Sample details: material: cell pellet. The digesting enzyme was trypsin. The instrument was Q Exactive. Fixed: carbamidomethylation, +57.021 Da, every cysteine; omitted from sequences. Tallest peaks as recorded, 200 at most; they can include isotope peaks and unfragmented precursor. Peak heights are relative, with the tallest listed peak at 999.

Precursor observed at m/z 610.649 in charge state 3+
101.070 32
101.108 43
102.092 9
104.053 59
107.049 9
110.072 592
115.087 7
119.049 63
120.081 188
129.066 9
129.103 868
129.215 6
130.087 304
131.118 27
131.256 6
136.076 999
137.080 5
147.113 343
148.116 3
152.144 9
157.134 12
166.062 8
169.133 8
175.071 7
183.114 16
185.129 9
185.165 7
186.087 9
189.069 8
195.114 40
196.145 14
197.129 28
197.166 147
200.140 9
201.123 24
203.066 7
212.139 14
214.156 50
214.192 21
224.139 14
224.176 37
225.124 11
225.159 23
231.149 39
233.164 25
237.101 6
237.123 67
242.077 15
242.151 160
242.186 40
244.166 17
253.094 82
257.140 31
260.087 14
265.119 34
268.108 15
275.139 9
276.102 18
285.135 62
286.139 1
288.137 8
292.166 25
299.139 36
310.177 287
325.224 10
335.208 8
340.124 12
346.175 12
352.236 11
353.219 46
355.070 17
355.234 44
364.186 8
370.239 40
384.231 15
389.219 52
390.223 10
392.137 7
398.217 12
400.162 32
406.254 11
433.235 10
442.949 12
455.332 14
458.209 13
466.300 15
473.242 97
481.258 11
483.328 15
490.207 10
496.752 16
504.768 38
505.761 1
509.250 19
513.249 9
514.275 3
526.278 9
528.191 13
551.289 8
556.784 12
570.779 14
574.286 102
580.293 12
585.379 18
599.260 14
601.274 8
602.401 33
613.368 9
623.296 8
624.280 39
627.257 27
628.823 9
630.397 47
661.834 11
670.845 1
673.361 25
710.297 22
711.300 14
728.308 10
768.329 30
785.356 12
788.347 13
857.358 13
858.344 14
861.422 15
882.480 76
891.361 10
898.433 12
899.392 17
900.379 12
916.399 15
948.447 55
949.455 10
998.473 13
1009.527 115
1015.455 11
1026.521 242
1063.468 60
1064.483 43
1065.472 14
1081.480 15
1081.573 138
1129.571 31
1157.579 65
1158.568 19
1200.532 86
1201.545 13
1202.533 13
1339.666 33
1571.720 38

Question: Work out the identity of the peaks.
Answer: 147.113 [y1], 310.177 [y2], 473.242 [y3], 237.123 [y3 2+], 574.286 [y4], 673.361 [y5], 861.422 [y7], 948.447 [y8], 1063.468 [y9], 1200.532 [y10], 242.186 [b2], 370.239 [b3], 483.328 [b4], 630.397 [b5], 384.231 [b6 2+], 882.480 [b7], 1026.521 [b9], 1157.579 [b10], 628.823 [b11 2+], 129.103 [y1-H2O], 130.087 [y1-NH3], 292.166 [y2-H2O], 1571.720 [y13-NH3], 224.176 [b2-H2O], 225.159 [b2-NH3], 352.236 [b3-H2O], 353.219 [b3-NH3], 466.300 [b4-NH3], 233.164 [b4-H2O 2+], 613.368 [b5-NH3], 433.235 [b7-NH3 2+], 504.768 [b9-H2O 2+], 570.779 [b10-NH3 2+], 1339.666 [b12-H2O], 670.845 [b12-NH3 2+], 101.108 [a1], 214.192 [a2], 455.332 [a4], 602.401 [a5], 175.071 [internal DS-CO], 183.114 [internal VT-H2O], 189.069 [internal GM], 201.123 [internal VT], 203.066 [internal DS], 214.156 [internal IQ-CO], 242.077 [internal DSG-H2O], 242.151 [internal IQ], 253.094 [internal HD], 257.140 [internal FH-CO], 260.087 [internal DSG], 265.119 [internal TY], 276.102 [internal SGM], 285.135 [internal FH], 288.137 [internal GMV], 340.124 [internal HDS], 346.175 [internal VTY-H2O], 355.234 [internal IQL], 364.186 [internal VTY], 389.219 [internal QLF], 398.217 [internal LFH], 400.162 [internal FHD], 526.278 [internal QLFH], 101.070 [immonium Q], 104.053 [immonium M], 110.072 [immonium H], 120.081 [immonium F], 136.076 [immonium Y], 137.080 [immonium Y 13C], 148.116 [y1 13C], 286.139 [internal FH 13C], 390.223 [internal QLF 13C], 949.455 [y8 13C], 1201.545 [y10 13C]

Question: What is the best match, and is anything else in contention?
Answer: KIQLFHDSGMVTYYK
Est. probability: 0.99

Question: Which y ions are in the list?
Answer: y1, y2, y3, y4, y5, y7, y8, y9 and y10.

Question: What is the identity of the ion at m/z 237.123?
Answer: What appears at m/z 237.123 is y3 2+, namely the last 3 residues (YYK), charge 2+.